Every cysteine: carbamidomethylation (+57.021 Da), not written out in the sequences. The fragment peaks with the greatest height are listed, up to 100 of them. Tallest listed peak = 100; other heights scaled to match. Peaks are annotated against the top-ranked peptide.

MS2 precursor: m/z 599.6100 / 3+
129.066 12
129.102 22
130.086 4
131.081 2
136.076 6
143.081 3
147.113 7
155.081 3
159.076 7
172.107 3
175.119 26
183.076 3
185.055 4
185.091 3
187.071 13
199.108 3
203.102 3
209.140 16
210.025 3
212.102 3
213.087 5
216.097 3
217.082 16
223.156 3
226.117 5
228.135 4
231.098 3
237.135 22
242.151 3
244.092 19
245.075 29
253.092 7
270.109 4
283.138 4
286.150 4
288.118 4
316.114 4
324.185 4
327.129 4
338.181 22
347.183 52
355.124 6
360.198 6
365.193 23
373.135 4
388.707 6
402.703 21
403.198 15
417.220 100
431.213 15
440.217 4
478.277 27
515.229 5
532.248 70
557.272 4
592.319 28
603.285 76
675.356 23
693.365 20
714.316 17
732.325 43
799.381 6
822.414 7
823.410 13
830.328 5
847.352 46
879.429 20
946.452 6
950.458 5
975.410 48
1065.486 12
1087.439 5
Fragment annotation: 175.119 is y1+ +R | 360.198 is y3+ +GQ | 417.220 is y4+ +G | 532.248 is y5+ +D | 603.285 is y6+ +A | 732.325 is y7+ +E | 847.352 is y8+ +D | 975.410 is y10+ +GA | 237.135 is b2+ +HV | 365.193 is b3+ +Q | 478.277 is b4+ +L | 592.319 is b5+ +N | 693.365 is b6+ +T | 347.183 is b6++ | 822.414 is b7+ +E | 879.429 is b8+ +G | 440.217 is b8++ | 950.458 is b9+ +A | 1065.486 is b10+ +D | 286.150 is y2-NH3+ | 714.316 is y7-H2O+ | 830.328 is y8-NH3+ | 675.356 is b6-H2O+ | 338.181 is b6-H2O++ | 402.703 is b7-H2O++ | 403.198 is b7-NH3++ | 431.213 is b8-H2O++ | 209.140 is a2+ | 129.066 is int. GA | 159.076 is int. EG-CO | 187.071 is int. EG | 203.102 is int. TE-CO | 213.087 is int. TE-H2O | 216.097 is int. NT | 217.082 is int. DE-CO | 228.135 is int. VQ | 231.098 is int. TE | 242.151 is int. QL | 244.092 is int. GAD | 245.075 is int. DE | 270.109 is int. TEG-H2O | 288.118 is int. TEG | 316.114 is int. ADE | 373.135 is int. EGAD
Candidate: HVQLNTEGADEADGGQR
Est. probability: 99%
Other possibilities: -
PTMs: none
Theoretical neutral mass: 1795.8085 Da
Mass error: -0.2 ppm
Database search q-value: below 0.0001
Taxon: Phaeocystis antarctica
Observed mass: 1795.808 Da

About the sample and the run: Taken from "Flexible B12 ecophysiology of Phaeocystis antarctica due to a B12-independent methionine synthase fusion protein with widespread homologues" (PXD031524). organism=Phaeocystis antarctica. Tryptic digests of culture proteins; trap and C18 reverse-phase nano-LC (140 min gradient) on a Q Exactive Orbitrap, data-dependent top-10 MS2, label-free. Proteins were digested with trypsin. Acquisition instrument: Q Exactive.